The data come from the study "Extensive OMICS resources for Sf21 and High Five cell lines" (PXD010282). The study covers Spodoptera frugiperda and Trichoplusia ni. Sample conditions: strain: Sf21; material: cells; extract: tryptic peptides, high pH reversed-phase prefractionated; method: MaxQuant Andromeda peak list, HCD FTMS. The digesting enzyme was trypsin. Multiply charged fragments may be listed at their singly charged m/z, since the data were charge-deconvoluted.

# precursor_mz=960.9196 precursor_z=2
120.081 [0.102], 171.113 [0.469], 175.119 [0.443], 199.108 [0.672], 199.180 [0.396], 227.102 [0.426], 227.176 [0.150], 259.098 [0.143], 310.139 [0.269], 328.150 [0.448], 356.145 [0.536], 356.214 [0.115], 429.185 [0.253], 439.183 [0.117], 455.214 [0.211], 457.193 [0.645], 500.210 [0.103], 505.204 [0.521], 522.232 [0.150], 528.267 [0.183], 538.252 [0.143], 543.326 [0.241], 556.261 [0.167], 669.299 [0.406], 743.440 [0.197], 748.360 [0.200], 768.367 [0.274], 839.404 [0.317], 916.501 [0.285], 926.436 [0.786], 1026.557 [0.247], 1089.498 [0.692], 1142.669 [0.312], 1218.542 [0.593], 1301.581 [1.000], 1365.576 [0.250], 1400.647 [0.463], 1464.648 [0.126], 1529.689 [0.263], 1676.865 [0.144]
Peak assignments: 1301.581 is y10-CH4SO, 926.436 is y7, 1089.498 is y8, 199.108 is b2, 457.193 is b4, 1218.542 is y9, 356.145 is int PEE, 505.204 is y3-NH3, 171.113 is a2, 1400.647 is y11-CH4SO, 328.150 is b3, 175.119 is y1, 227.102 is int PE, 669.299 is y4, 839.404 is y6, 768.367 is y5, 310.139 is b3-H2O, 1529.689 is y12-CH4SO, 1365.576 is y10, 455.214 is int PEEV, 528.267 is a5, 556.261 is b5, 522.232 is y3, 538.252 is b5-H2O, 1464.648 is y11, 439.183 is b4-H2O, 120.081 is imm(F)
Call: TPEEVM(ox)EYSAVFW(diox)ER
P(correct): 90%
Formula: C85H121N19O30S
Monoisotopic mass: 1919.8247 Da
Precursor error: -0.1 ppm
Share of listed intensity explained: 79%
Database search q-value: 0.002
Residues the ladder does not order: T1-P2, W13-E14